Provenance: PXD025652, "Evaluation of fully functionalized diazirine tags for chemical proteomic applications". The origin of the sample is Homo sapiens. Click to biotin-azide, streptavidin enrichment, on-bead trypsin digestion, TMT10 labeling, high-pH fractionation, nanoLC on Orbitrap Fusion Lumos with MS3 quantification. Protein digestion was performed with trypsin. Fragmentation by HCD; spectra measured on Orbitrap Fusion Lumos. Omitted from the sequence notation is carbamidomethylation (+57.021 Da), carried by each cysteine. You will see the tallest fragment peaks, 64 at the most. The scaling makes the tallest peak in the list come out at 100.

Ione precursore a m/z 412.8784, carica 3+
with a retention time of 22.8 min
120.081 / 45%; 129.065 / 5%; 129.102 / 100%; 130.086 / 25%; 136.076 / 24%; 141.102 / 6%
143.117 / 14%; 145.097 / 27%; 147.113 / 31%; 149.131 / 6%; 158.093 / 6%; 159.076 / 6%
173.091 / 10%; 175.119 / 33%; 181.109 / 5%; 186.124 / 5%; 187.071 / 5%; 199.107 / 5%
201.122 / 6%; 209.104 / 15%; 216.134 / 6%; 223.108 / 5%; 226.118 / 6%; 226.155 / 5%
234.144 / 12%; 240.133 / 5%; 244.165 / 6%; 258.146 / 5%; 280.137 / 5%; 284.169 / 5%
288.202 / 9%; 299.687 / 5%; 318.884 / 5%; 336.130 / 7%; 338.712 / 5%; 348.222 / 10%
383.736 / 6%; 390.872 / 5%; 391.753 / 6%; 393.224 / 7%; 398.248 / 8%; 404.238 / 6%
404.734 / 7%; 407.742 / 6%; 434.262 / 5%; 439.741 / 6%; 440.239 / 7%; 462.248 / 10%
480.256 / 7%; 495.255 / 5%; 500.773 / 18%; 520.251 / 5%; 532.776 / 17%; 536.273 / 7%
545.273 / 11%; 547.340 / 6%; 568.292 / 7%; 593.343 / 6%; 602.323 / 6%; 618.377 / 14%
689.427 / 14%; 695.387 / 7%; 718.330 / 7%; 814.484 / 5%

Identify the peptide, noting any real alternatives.
- TAGESDM[+15.9949]KIIR (99%)

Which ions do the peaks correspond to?
175.119 -> y1; 145.097 -> a2; 500.773 -> y9-64^2; 532.776 -> y9^2; 173.091 -> b2; 288.202 -> y2; 568.292 -> y10^2; 407.742 -> y7-64^2; 158.093 -> y1-17; 439.741 -> y7^2; 495.255 -> y8-18^2; 814.484 -> y7-64; 338.712 -> y5^2
Looks chimeric with: HAALSLSK [z=2] - 147.113 -> y1; 209.104 -> b2; 234.144 -> y2; 393.224 -> b4; 434.262 -> y4; 480.256 -> b5; 593.343 -> b6; 618.377 -> y6